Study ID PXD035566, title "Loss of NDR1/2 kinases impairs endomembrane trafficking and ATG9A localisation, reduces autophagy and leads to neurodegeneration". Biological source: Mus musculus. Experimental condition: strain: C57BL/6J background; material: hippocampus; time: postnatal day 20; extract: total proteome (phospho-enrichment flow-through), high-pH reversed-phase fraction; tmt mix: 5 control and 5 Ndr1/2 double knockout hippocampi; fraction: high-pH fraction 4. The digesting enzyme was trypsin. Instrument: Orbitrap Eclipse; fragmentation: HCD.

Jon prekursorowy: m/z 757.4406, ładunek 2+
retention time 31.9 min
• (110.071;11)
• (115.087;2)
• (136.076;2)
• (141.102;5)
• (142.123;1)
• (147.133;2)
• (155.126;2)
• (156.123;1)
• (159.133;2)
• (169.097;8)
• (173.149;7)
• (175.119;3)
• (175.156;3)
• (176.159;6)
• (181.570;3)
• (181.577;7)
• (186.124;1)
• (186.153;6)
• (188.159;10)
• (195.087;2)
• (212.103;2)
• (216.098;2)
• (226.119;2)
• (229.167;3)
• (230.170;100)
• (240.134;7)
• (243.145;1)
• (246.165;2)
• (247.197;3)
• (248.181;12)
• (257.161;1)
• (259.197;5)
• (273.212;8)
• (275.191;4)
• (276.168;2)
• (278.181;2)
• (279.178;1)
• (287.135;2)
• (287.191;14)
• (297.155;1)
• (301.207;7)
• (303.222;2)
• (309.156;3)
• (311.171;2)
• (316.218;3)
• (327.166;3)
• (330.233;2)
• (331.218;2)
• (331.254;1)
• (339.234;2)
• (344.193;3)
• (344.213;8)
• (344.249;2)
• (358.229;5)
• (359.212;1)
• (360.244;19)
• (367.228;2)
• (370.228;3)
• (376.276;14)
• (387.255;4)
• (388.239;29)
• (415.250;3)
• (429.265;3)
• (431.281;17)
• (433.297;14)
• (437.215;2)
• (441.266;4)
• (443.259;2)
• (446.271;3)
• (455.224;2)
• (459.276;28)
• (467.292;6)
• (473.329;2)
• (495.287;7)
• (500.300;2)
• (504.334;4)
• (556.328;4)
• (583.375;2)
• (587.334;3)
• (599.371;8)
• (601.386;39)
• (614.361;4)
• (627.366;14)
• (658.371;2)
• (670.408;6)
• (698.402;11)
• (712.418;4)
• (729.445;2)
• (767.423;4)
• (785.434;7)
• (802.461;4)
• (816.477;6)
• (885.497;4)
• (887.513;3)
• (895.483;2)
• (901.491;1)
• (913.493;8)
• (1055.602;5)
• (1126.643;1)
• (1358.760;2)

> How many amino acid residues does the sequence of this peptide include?
Its length is 12 residues.

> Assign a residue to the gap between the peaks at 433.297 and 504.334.
It works out to 71.037, which fits alanine (A) (residue mass 71.037).

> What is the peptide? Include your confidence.
(+229.16)-GTAPAASQPAGK(+229.16)
Match confidence: confident, 99%

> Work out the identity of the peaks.
141.10 [AP-CO internal], 169.10 [AP internal], 216.10 [SQ internal], 226.12 [QP internal], 230.17 [cleaved tag], 240.13 [APA internal], 259.20 [a1], 287.14 [ASQ internal], 287.19 [b1], 297.16 [QPA internal], 311.17 [APAA internal], 327.17 [PAAS internal], 360.24 [a2], 370.23 [b2-H2O], 376.28 [y1], 388.24 [b2], 431.28 [a3], 433.30 [y2], 441.27 [b3-H2O], 455.22 [PAASQ internal], 459.28 [b3], 504.33 [y3], 556.33 [b4], 583.38 [y4-H2O], 599.37 [a5], 601.39 [y4], 627.37 [b5], 670.41 [a6], 698.40 [b6], 712.42 [y5-NH3], 729.45 [y5], 767.42 [b7-H2O], 785.43 [b7], 816.48 [y6], 885.50 [a8], 887.51 [y7], 895.48 [b8-H2O], 913.49 [b8], 1055.60 [y9], 1126.64 [y10]

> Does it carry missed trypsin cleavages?
None were missed.

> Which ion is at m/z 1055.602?
The peak at m/z 1055.602 belongs to y9, i.e. the last 9 residues (PAASQPAGK), charge 1+.